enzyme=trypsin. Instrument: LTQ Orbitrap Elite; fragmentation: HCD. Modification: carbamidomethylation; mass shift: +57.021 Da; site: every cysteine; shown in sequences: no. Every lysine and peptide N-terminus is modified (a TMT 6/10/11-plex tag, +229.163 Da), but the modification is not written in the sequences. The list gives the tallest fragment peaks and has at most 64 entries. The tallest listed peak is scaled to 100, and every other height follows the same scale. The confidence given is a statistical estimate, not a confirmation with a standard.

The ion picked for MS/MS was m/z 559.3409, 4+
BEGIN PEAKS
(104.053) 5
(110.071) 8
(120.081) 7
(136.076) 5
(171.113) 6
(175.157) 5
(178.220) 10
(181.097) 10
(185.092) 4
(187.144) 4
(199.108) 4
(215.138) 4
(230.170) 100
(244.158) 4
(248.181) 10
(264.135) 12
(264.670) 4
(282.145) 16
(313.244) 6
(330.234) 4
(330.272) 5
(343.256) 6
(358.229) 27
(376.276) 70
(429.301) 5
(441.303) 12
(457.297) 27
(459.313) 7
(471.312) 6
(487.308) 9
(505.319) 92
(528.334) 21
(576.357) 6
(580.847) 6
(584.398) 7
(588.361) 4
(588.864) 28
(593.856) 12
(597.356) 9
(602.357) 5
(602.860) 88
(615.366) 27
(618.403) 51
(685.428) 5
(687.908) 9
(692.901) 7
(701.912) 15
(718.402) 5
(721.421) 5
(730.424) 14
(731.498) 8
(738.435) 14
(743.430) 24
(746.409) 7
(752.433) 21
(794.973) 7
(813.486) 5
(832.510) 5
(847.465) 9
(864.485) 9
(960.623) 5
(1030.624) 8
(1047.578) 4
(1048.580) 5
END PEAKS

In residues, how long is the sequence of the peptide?
The peptide has 14 residues.

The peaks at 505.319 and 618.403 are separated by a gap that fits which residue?
Peak-to-peak difference 113.084; matches leucine or isoleucine (L/I), residue mass 113.084.

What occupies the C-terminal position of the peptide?
Lysine, K.

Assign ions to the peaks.
104.053 M immonium, 171.113 internal-VA, 181.097 internal-PT-H2O, 187.144 internal-TI-CO, 199.108 internal-PT, 215.138 internal-TI, 230.170 intact tag, 244.158 y2-H2O++, 330.234 a1+, 358.229 b1+, 376.276 y1+, 429.301 a2+, 441.303 internal-TK-H2O, 457.297 b2+, 459.313 internal-TK, 487.308 y2-H2O+, 505.319 y2+, 528.334 b3+, 593.856 b7-H2O++, 597.356 b4-H2O+, 602.860 b7++, 615.366 b4+, 618.403 y3+, 692.901 b9-H2O++, 701.912 b9++, 743.430 b10-H2O++, 746.409 b5+, 752.433 b10++

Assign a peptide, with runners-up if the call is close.
QVASMTKPTTIIEK (0.99)

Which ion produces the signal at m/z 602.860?
You are looking at b7++ at m/z 602.860, which corresponds to the first 7 residues (QVASMTK), charge 2+.

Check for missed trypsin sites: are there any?
It has none.

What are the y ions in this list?
y1, y2 and y3.